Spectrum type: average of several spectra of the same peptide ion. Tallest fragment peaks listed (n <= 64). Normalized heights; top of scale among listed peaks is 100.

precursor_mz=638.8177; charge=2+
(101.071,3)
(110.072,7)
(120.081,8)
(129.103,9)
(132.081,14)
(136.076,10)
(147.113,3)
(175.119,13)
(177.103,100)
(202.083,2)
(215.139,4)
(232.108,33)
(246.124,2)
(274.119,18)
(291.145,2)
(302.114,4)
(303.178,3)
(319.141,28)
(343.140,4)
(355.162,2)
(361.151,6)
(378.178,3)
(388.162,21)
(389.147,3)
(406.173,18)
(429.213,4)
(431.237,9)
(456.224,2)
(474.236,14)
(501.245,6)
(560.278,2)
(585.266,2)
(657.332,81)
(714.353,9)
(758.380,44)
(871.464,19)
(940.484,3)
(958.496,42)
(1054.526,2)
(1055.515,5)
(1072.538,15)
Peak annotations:
  175.119 y1
  303.178 y2
  431.237 y3
  560.278 y4
  657.332 y5
  758.380 y6
  871.464 y7
  958.496 y8
  1072.538 y9
  319.141 b2
  406.173 b3
  940.484 y8-H2O
  1054.526 y9-H2O
  1055.515 y9-NH3
  302.114 b2-NH3
  388.162 b3-H2O
  389.147 b3-NH3
  501.245 b4-H2O
  177.103 a1
  291.145 a2
  378.178 a3
  202.083 internal-NS
  215.139 internal-LT
  355.162 internal-PEQ
  101.071 Q immonium
  120.081 F immonium
Best candidate: [Carbamidomethyl]-FNSLTPEQQR
How sure: very high, 99%
Modifications: carbamidomethylation on the N-terminus; Elemental formula: C54H85N17O19; Calculated monoisotopic mass: 1275.6208 Da; Share of listed intensity explained: 76%; Bond coverage: 9 of 9; Protein match: Autonomous glycyl radical cofactor (grcA, P68066); Location: 107-116; Organism: Escherichia coli; Order not fixed by the main ion series: none

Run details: Taxon: Escherichia coli. The method of fragmentation was HCD.